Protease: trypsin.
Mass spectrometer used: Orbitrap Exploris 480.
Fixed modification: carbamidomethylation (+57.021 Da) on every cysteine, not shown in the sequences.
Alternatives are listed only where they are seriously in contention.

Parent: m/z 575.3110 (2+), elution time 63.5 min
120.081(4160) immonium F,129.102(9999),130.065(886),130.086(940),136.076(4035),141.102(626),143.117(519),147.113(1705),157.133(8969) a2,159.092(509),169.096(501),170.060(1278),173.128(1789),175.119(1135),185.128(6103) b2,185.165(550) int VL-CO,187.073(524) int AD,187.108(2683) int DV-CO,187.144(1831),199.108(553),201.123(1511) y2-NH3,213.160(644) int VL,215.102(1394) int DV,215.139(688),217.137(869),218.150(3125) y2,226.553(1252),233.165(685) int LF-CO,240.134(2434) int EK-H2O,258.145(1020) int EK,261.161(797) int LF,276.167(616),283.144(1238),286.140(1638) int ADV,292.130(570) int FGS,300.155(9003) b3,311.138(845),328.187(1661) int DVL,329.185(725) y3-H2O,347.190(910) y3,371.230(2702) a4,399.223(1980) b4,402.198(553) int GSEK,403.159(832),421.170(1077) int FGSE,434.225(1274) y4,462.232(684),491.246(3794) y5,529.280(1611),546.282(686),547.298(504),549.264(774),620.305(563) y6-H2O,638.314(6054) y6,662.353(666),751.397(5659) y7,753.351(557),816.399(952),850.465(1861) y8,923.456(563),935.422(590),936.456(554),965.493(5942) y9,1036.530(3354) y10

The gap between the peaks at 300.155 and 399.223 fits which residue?
The distance between the peaks is 99.068, which fits the residue mass of valine (V), 99.068.

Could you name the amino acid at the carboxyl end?
The residue is alanine (A).

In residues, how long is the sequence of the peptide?
The peptide is 11 residues long.

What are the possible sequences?
1) LADVLFGSEKA - 99%

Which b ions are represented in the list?
b2, b3 and b4.

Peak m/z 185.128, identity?
Identity of m/z 185.128: b2 - the first 2 residues (LA), charge 1+.

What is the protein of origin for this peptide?
ATPase with chaperone activity, ATP-binding subunit (Ferpe_0227, H9UA35), residues 498 to 508.

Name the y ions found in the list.
y2, y3, y4, y5, y6, y7, y8, y9 and y10.